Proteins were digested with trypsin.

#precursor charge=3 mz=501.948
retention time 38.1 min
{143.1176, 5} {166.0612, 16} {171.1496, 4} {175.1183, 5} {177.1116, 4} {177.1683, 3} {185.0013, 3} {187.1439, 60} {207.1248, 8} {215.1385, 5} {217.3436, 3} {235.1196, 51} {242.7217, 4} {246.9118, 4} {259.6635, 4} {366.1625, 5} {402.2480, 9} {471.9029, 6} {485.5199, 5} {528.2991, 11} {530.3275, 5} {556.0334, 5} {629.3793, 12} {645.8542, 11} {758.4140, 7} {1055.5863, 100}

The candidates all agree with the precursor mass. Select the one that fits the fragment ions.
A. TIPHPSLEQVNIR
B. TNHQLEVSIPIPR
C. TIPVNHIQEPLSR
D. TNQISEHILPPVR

Best fit: A
Matching b and y ions: 7 for A, 1 for B, 2 for C and 1 for D.

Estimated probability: 99%
Identified fragments:
175.1183 y1
187.1439 a2
207.1248 int. PH-CO
215.1385 b2
235.1196 int. PH
402.2480 y3
528.2991 y9²⁺
629.3793 y5
758.4140 y6
1055.5863 y9